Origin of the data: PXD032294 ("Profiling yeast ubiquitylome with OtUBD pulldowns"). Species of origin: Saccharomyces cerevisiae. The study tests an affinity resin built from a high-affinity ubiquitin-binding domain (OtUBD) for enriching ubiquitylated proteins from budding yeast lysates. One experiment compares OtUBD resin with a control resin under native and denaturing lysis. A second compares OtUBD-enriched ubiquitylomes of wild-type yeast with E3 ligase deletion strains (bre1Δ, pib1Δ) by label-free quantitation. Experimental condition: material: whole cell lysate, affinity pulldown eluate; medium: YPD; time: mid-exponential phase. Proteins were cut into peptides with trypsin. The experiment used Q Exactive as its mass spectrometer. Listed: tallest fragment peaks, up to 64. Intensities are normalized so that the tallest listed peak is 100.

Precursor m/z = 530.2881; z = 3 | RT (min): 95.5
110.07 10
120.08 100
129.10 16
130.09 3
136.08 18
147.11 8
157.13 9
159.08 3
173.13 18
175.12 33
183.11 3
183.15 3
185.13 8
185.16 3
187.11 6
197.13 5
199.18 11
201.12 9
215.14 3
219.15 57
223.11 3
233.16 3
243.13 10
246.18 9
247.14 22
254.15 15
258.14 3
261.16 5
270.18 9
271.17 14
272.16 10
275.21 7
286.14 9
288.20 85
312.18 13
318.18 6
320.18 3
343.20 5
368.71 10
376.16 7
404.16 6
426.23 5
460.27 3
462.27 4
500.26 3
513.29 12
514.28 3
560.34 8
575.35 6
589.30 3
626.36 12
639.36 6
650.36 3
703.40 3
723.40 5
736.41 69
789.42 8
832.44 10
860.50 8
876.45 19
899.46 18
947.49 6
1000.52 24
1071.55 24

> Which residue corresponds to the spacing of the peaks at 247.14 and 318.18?
They sit 71.04 apart, and that matches alanine (A) (residue mass 71.04).

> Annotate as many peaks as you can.
110.07 is imm. H, 120.08 is imm. F, 136.08 is imm. Y, 157.13 is IA-CO internal, 159.08 is AS internal, 173.13 is SI-CO internal, 175.12 is y1, 183.11 is SI-H2O internal, 185.13 is IA internal, 201.12 is SI internal, 219.15 is a2, 247.14 is b2, 254.15 is ASI-H2O internal, 258.14 is VAS internal, 272.16 is ASI internal, 318.18 is b3, 320.18 is y5(2+), 343.20 is ASIA internal, 368.71 is y6(2+), 639.36 is y5, 736.41 is y6, 899.46 is y7, 1000.52 is y8, 1071.55 is y9

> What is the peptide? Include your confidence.
FVASIATYPHEVVR
ID confidence: very strong

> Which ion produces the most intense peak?
m/z 120.08, ion imm. F, the immonium ion of phenylalanine.

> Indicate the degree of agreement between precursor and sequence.
The calculated m/z is 530.2876, so the error is +1.0 ppm.